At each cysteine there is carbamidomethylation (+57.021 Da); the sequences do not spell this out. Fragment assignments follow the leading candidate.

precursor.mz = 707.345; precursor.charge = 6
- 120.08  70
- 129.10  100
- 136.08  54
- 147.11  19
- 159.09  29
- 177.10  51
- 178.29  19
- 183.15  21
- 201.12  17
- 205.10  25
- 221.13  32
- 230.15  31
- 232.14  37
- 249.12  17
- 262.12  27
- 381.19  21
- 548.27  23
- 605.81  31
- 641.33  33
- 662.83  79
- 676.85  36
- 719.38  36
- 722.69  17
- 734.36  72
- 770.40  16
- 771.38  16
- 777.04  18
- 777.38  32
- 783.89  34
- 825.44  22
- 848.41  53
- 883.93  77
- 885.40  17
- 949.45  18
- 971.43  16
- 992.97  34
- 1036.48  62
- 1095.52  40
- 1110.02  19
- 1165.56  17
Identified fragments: 120.08 (imm F); 129.10 (y1-H2O); 136.08 (imm Y); 147.11 (y1); 159.09 (imm W); 230.15 (b2); 662.83 (b11++); 719.38 (b12++); 722.69 (y18+++); 771.38 (y13++); 777.04 (y19+++); 777.38 (y19+++ isotope); 825.44 (y7)
Best match: TKPIWTRNPDDITNEEYGEFYKSLTNDWEEHLAVK (prob. 60%) or something unlisted (prob. 40%)
Measured neutral mass: 4238.026 Da

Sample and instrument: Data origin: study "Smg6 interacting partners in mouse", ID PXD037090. The sample was obtained from Mus musculus. Experimental condition: material: chromatoid body from testis; genotype: Smg6 germ-cell conditional knockout (Ngn3-Cre); extract: DDX4 immunoprecipitation (chromatoid body isolation). The protease used was trypsin. Mass spectrometer: LTQ Orbitrap Elite. Fragmentation method: HCD.